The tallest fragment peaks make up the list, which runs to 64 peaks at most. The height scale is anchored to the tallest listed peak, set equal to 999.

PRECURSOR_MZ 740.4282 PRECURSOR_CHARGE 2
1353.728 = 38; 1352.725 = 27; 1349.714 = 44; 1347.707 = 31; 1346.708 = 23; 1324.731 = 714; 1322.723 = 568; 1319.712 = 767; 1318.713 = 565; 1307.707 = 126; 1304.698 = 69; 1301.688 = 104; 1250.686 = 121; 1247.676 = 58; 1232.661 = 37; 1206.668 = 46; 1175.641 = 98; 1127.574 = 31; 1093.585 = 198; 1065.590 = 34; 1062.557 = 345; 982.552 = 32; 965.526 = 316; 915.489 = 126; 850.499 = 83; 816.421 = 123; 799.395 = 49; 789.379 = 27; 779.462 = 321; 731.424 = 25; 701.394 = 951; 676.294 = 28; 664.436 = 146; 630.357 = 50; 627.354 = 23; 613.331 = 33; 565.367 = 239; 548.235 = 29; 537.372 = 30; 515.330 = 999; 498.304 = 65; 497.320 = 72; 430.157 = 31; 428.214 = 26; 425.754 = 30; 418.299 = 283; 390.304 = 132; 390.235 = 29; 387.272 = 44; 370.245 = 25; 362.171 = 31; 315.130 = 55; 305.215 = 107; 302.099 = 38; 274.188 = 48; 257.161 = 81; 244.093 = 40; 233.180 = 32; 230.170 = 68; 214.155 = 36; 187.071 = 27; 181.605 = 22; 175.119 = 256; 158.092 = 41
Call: (tmtpro)-LFVDADQIVR, probability 70%; alternatively (tmtpro)-IFVDADQIVR, probability 30%
These differ only by I and L, which have the same mass.
Observed mass: 1478.842 Da
Peaks accounted for, assuming the first:
| m/z | ion |
|---|---|
| 515.330 | y4 |
| 701.394 | y6 |
| 1062.557 | y9 |
| 779.462 | b4 |
| 965.526 | b6 |
| 418.299 | b1 |
| 175.119 | y1 |
| 565.367 | b2 |
| 1093.585 | b7 |
| 664.436 | b3 |
| 390.304 | a1 |
| 915.489 | y8 |
| 816.421 | y7 |
| 305.215 | whole tag |
| 850.499 | b5 |
| 257.161 | y2-17 |
| 497.320 | y4-18 |
| 498.304 | y4-17 |
| 315.130 | internal ADQ |
| 630.357 | y5 |
| 799.395 | y7-17 |
| 274.188 | y2 |
| 1206.668 | b8 |
| 387.272 | y3 |
| 158.092 | y1-17 |
| 244.093 | internal DQ |
| 302.099 | internal DAD |
| 1065.590 | a7 |
| 613.331 | y5-17 |
| 430.157 | internal DADQ |
| 362.171 | internal FVD |
| 537.372 | a2 |
| 187.071 | internal DA |
| 428.214 | internal ADQI |
| 370.245 | y3-17 |
| 731.424 | prec-18^2+ |

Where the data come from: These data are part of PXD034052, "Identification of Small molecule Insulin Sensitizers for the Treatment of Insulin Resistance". The material is from Mus musculus. Recorded for this sample: multiplex: pooled TMTpro-16plex channels of mixed experimental conditions. Digestion enzyme: trypsin. Instrument used: Orbitrap Eclipse. Fragmentation used: HCD.